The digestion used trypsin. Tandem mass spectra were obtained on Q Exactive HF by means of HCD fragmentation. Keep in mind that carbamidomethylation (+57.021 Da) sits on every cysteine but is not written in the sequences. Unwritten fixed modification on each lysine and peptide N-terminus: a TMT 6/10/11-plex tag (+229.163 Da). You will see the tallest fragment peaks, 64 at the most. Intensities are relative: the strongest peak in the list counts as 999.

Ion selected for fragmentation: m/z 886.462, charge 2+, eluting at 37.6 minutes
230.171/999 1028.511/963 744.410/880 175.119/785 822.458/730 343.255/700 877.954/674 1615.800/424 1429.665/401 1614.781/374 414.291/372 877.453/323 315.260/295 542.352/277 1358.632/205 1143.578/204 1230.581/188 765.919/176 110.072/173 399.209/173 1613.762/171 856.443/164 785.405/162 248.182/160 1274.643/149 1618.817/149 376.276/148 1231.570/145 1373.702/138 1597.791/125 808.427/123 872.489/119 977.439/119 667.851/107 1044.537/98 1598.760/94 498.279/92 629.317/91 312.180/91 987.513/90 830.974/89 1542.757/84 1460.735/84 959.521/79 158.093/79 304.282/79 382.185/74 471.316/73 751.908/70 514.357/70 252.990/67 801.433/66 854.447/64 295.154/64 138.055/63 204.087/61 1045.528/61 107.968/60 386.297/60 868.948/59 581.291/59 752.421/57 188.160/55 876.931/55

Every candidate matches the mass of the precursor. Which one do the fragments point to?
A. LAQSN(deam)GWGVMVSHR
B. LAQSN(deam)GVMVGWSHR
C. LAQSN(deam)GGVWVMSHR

Option A.

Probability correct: 99%
Interpreted peaks: [(175.119, "y1 +R"), (312.180, "y2 +H"), (399.209, "y3 +S"), (498.279, "y4 +V"), (629.317, "y5 +M"), (785.405, "y7 +GV"), (1028.511, "y9 +GW"), (1230.581, "y11 +SN(deam)"), (1358.632, "y12 +Q"), (1429.665, "y13 +A"), (343.255, "b1 +L"), (414.291, "b2 +A"), (542.352, "b3 +Q"), (744.410, "b5 +SN(deam)"), (801.433, "b6 +G"), (987.513, "b7 +W"), (1044.537, "b8 +G"), (1274.643, "b10 +VM"), (1373.702, "b11 +V"), (1460.735, "b12 +S"), (1597.791, "b13 +H"), (158.093, "y1-NH3"), (295.154, "y2-NH3"), (382.185, "y3-NH3"), (315.260, "a1"), (386.297, "a2"), (514.357, "a3"), (959.521, "a7"), (877.453, "prec-H2O++"), (877.954, "prec-NH3++"), (110.072, "imm H"), (230.171, "intact tag")]